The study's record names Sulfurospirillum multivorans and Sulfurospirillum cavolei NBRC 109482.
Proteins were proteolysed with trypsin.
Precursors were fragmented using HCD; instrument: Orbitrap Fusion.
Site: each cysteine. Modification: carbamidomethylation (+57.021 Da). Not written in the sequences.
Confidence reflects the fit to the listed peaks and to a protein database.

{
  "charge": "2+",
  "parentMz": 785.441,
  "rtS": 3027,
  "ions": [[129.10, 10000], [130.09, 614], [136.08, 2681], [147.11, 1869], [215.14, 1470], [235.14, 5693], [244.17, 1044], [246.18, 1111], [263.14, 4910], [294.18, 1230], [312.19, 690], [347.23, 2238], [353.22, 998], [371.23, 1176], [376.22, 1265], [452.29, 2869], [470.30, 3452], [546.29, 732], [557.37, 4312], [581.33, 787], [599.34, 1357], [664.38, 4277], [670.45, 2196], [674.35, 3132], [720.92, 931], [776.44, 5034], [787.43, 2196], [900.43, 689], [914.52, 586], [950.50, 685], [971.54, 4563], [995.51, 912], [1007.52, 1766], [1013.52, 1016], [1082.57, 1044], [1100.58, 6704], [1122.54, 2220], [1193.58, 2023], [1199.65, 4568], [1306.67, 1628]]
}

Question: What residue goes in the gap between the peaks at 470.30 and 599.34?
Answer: The difference is 129.04, which corresponds to glutamate (E), residue mass 129.04.

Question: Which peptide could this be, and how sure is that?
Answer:
  ELKVEGEDLPITVK | 0.99

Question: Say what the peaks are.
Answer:
ion	m/z
y1-H2O	129.10
y1-NH3	130.09
y1	147.11
a2	215.14
y2	246.18
int(PIT-H2O)	294.18
int(PIT)	312.19
y3	347.23
b3-H2O	353.22
b3	371.23
b4-H2O	452.29
b4	470.30
y5	557.37
b5-H2O	581.33
b5	599.34
y12++	664.38
y6	670.45
y13++	720.92
p-H2O++	776.44
b8	900.43
y8	914.52
y9	971.54
b9-H2O	995.51
b9	1013.52
y10-H2O	1082.57
y10	1100.58
y11	1199.65
Further peaks fit a co-eluting peptide: YVLADGYLGATSNPK/2 at m/z 784.90, with y2 244.17, b2 263.14, b3 376.22, y5 546.29, y7 674.35, y8 787.43, y9 950.50, y10 1007.52, y11 1122.54, y12 1193.58, y13 1306.67